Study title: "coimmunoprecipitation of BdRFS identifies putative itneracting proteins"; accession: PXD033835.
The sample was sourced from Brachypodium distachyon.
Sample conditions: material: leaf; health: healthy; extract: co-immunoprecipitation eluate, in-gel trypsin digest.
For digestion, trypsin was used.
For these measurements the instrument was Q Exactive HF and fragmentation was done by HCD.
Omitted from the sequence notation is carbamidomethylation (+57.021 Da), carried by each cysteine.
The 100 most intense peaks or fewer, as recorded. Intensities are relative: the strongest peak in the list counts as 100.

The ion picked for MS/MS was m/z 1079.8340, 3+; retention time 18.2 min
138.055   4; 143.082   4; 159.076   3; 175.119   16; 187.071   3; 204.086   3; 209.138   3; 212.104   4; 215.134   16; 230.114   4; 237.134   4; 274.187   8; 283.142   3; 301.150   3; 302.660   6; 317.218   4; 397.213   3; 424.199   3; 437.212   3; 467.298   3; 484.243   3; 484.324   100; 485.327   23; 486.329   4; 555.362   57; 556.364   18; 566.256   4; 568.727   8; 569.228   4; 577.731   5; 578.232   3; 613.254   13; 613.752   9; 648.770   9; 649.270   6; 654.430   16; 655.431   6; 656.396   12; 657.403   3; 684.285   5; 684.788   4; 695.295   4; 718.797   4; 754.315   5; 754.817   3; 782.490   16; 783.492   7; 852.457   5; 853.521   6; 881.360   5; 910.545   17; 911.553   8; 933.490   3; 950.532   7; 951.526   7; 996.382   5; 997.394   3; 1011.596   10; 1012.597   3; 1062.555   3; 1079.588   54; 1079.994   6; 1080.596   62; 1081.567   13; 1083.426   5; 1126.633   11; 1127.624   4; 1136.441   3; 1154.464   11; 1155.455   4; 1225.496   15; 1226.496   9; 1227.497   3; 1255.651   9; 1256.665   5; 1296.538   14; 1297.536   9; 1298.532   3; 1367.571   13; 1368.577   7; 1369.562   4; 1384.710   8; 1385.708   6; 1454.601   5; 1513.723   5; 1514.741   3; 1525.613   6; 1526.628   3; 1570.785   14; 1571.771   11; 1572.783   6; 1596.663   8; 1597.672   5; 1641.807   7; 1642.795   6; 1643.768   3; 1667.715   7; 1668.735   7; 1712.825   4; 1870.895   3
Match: HVAEEEGEDSAAAASAAAGEEEDTGAQVAPIVR
Confidence in the match: high, 99%
Chemical formula: C132H209N39O56
Calculated monoisotopic mass: 3236.4705 Da
Mass error: +3.0 ppm
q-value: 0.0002
Neutral mass: 3236.480 Da
Order taken from the database: H1-V2, A3-E4, G7-E8, P30-I31
Explained peaks: {"143.082": "internal AA", "159.076": "internal SA", "175.119": "y1", "187.071": "internal EG", "209.138": "a2", "212.104": "internal SAA-H2O", "230.114": "internal SAA", "237.134": "b2", "274.187": "y2", "301.150": "internal SAAA", "437.212": "b4", "467.298": "y4-NH3", "484.324": "y4", "485.327": "y4 isotope", "486.329": "y4 2nd isotope", "555.362": "y5", "556.364": "y5 isotope", "566.256": "b5", "568.727": "b11-H2O^2+", "569.228": "b11-H2O^2+ isotope", "577.731": "b11^2+", "578.232": "b11^2+ isotope", "613.254": "b12^2+", "613.752": "b12^2+ isotope", "648.770": "b13^2+", "649.270": "b13^2+ isotope", "654.430": "y6", "655.431": "y6 isotope", "684.285": "b14^2+", "684.788": "b14^2+ isotope", "695.295": "b6", "718.797": "b15-H2O^2+", "754.315": "b16-H2O^2+", "754.817": "b16-H2O^2+ isotope", "782.490": "y7", "783.492": "y7 isotope", "853.521": "y8", "881.360": "b8", "910.545": "y9", "911.553": "y9 isotope", "996.382": "b9", "997.394": "b9 isotope", "1011.596": "y10", "1012.597": "y10 isotope", "1083.426": "b10", "1126.633": "y11", "1136.441": "b11-H2O", "1154.464": "b11", "1225.496": "b12", "1226.496": "b12 isotope", "1227.497": "b12 2nd isotope", "1255.651": "y12", "1296.538": "b13", "1297.536": "b13 isotope", "1298.532": "b13 2nd isotope", "1367.571": "b14", "1368.577": "b14 isotope", "1384.710": "y13", "1385.708": "y13 isotope", "1454.601": "b15", "1513.723": "y14", "1525.613": "b16", "1526.628": "b16 isotope", "1570.785": "y15", "1596.663": "b17", "1597.672": "b17 isotope", "1641.807": "y16", "1667.715": "b18", "1712.825": "y17", "1870.895": "y19"}